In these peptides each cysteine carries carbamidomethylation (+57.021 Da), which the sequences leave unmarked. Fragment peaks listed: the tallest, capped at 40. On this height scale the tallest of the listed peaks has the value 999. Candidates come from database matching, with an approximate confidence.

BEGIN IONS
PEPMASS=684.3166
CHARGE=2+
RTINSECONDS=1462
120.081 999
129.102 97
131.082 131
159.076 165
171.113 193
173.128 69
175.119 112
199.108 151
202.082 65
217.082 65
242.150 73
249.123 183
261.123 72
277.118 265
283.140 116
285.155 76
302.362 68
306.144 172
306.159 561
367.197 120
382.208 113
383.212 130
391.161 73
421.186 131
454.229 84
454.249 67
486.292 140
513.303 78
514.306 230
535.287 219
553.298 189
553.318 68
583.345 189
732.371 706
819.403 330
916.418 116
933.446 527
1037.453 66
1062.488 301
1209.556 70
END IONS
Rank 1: SAFENSPTIDMR (high, 99%)
Modified residues: none
Chemical formula: C57H90N16O21S
Error: -0.0 ppm
Backbone bonds with an ion: 8 of 11
Neutral mass: 1366.619 Da
Residues whose order the peaks leave open: S1-A2, P7-I9
Assigned peaks: Imm-F = 120.081 | a2 = 131.082 | b2 = 159.076 | PT-CO internal = 171.113 | y1 = 175.119 | PT internal = 199.108 | NS internal = 202.082 | FE-CO internal = 249.123 | FE internal = 277.118 | b3 = 306.144 | y2 = 306.159 | FEN internal = 391.161 | y3 = 421.186 | y6 = 732.371 | y7 = 819.403 | y8-NH3 = 916.418 | y8 = 933.446 | y10 = 1209.556

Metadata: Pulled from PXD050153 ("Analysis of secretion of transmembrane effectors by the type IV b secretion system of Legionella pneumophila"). The biological material was derived from Legionella pneumophila. Digestion: trypsin. Which instrument and fragmentation? Q Exactive and HCD.